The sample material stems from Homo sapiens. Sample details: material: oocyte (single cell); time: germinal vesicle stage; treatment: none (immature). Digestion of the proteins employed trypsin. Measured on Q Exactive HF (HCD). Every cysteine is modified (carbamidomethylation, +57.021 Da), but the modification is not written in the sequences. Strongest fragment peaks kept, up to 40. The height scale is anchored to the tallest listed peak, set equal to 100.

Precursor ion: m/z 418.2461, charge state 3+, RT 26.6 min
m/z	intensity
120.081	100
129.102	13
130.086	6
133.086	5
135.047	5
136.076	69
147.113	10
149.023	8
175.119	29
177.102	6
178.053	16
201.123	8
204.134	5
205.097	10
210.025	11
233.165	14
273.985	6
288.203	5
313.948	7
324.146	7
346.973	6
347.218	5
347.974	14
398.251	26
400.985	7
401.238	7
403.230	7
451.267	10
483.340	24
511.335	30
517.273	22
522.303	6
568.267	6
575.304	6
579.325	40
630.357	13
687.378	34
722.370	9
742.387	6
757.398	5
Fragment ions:
m/z 175.119: y1 +R
m/z 288.203: y2 +L
m/z 451.267: y3 +Y
m/z 522.303: y4 +A
m/z 579.325: y5 +G
m/z 742.387: y6 +Y
m/z 398.251: b3 +RIQ
m/z 511.335: b4 +L
m/z 483.340: a4
m/z 136.076: imm(Y)
Candidate: RIQLYGAYLR (confidence 99%)
PTMs: none
Monoisotopic mass: 1251.7088 Da
Mass error: +6.1 ppm
Protein: Seipin (BSCL2, Q96G97)
Residues: 206-215
Species: Homo sapiens
Precursor neutral mass: 1251.716 Da